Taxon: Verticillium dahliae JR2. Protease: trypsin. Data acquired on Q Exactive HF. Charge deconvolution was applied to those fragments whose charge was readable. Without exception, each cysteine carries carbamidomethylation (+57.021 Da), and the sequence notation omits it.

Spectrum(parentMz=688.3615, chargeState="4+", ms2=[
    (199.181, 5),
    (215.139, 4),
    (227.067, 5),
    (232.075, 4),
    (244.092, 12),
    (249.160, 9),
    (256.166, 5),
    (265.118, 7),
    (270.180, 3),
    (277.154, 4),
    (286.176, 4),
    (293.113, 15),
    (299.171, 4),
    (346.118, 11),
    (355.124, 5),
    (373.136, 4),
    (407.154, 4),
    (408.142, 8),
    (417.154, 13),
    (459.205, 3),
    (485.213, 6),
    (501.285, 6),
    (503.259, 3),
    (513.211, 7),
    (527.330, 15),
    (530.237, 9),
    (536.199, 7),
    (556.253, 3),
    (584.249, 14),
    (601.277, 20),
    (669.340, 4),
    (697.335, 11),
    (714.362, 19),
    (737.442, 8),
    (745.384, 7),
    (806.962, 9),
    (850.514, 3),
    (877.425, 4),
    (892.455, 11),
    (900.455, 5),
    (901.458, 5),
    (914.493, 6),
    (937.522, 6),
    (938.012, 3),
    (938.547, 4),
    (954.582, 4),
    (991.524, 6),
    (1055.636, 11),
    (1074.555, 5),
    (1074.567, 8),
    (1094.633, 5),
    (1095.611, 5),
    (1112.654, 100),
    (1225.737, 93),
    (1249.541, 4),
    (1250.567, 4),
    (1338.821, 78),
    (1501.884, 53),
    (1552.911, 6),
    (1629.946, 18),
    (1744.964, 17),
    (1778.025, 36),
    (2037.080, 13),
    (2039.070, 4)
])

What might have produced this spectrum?
AIACNAIYEDQYLLGTSLARPAIAR [confident]

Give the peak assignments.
{"int(AC)": 232.075, "int(DQ)": 244.092, "int(IY-CO)": 249.160, "b3+": 256.166, "int(YE-CO)": 265.118, "int(IY)": 277.154, "int(YE)": 293.113, "int(NAI)": 299.171, "int(ACN)": 346.118, "int(EDQ-H2O)": 355.124, "int(EDQ)": 373.136, "int(DQY)": 407.154, "int(YED)": 408.142, "int(ACNA)": 417.154, "int(IACN)": 459.205, "b5-NH3+": 513.211, "y5+": 527.330, "b5+": 530.237, "int(YEDQ)": 536.199, "b6-NH3+": 584.249, "b6+": 601.277, "b7-NH3+": 697.335, "b7+": 714.362, "y7-NH3+": 737.442, "y15-NH3++": 806.962, "b8+": 877.425, "y9+": 954.582, "y10+": 1055.636, "y11-H2O+": 1094.633, "y11+": 1112.654, "y12+": 1225.737, "b11+": 1249.541, "y13+": 1338.821, "y14+": 1501.884, "y15+": 1629.946, "y16+": 1744.964, "y18+": 2037.080}